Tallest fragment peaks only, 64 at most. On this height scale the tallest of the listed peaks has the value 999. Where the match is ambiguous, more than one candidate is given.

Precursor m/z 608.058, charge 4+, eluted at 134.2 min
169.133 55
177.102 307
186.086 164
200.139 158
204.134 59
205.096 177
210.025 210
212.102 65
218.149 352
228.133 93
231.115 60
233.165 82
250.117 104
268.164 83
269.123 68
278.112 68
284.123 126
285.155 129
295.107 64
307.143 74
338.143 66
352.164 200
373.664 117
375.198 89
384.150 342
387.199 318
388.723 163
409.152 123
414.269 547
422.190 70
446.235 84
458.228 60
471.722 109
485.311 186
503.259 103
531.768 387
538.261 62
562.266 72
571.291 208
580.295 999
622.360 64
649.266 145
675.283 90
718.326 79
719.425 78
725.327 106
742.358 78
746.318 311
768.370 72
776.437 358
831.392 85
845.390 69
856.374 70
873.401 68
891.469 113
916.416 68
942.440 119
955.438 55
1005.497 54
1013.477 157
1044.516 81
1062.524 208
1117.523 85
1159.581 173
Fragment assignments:
ion	m/z
y2 +AK	218.149
y4 +PV	414.269
y5 +A	485.311
y6 +H	622.360
y7 +P	719.425
y8 +G	776.437
y8²⁺	388.723
y9 +N(deam)	891.469
y9²⁺	446.235
y11 +GG	1005.497
y11²⁺	503.259
y12 +G	1062.524
y12²⁺	531.768
y13 +P	1159.581
y13²⁺	580.295
y13³⁺	387.199
b2 +GF	205.096
b3 +F	352.164
b6 +LNY	742.358
b7 +M	873.401
y2-H2O	200.139
b5-NH3	562.266
b6-NH3	725.327
b7-NH3	856.374
b8-NH3	955.438
a2	177.102
internal-AN	186.086
internal-PGG	212.102
internal-LN	228.133
internal-MV	231.115
internal-NY-CO	250.117
internal-LPG	268.164
internal-PGGG	269.123
internal-NY	278.112
internal-VAN	285.155
internal-YM	295.107
internal-PGGGN(deam)	384.150
internal-NYM	409.152
internal-FLNY	538.261
Best hit: GFFLNYMVANLPGGGN(deam)GPHAPVAK, firm
Modifications: deamidation on N16
Explained intensity: 72%
Backbone bonds with an ion: 14 of 23
Observed mass: 2428.203 Da

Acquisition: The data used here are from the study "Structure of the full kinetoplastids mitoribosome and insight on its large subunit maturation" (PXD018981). Species in the dataset: Leishmania tarentolae and Trypanosoma cruzi cruzi. For digestion, trypsin was used. The instrument in this experiment was Q Exactive.